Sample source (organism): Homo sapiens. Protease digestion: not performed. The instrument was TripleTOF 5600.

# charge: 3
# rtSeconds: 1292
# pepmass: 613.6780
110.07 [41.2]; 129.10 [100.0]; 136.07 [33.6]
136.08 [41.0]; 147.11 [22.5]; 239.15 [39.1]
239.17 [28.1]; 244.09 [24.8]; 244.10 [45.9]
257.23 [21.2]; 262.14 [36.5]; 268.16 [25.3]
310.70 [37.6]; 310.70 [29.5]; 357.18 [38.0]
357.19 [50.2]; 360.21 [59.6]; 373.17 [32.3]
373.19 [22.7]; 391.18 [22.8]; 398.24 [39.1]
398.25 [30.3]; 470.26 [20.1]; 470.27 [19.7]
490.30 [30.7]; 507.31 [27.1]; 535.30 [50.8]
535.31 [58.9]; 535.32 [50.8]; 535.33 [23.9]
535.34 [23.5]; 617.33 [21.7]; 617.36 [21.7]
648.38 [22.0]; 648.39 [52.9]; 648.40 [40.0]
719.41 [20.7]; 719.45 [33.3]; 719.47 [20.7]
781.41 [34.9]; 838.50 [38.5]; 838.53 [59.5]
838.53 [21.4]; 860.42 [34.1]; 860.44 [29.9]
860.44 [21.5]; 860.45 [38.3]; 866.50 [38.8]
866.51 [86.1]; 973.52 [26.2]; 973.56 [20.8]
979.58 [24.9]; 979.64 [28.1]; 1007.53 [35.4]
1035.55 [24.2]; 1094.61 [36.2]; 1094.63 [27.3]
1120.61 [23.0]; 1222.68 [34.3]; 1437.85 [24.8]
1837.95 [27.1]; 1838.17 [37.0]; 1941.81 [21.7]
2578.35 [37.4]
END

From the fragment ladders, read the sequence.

The uncharged mass of the precursor at m/z 613.6780 (3+) is 1838.012 Da.

y ions in order from the C-terminus, measured from water plus a proton (19.018):
y1 147.11: +128.09 = K
y2 262.14: +115.03 = D
y3 391.18: +129.04 = E
y5 617.36: +226.18 = maybe L/I + L/I
y7 860.44: +243.08 = a gap (could be D + Q, or E + N, in either order)
y8 973.52: +113.08 = L/I
MH+ minus the last y ion: 865.50 = a gap, left open

In the b series, reading runs from the N-terminus and begins at a proton (1.007):
b(n) 398.25: +397.24 = a gap, left open
b(n) 535.31: +137.06 = H
b(n) 648.39: +113.08 = L/I
b(n) 866.50: +218.11 = a gap (could be A + F, in either order)
b(n) 979.58: +113.08 = L/I
b(n) 1094.61: +115.03 = D
b(n) 1222.68: +128.07 = Q

Result: <397.24>HL<218.11>LDQ<226.18>EDK, incomplete where a mass is shown. Read L as L or I.

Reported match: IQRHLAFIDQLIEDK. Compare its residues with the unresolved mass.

Gap 397.24 -> IQR (397.244)
Gap 218.11 -> AF (218.106)
Gap 226.18 -> LI (226.168)
The whole peptide comes to 1838.005 Da, against 1838.012 measured.

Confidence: 99%
Fragment ions:
imm. H	110.07
y1-H2O+	129.10
y1+	147.11
y2+	262.14
b4++	268.16
int. IDQ	357.18
b6++	360.21
y3-H2O+	373.17
y3+	391.18
b3+	398.25
int. IDQL	470.26
b8++	490.30
a4+	507.31
b4+	535.31
y5+	617.36
b5+	648.39
b6+	719.45
a7+	838.50
y7+	860.44
b7+	866.50
y8+	973.52
b8+	979.58
b9+	1094.61
y9+	1120.61
b10+	1222.68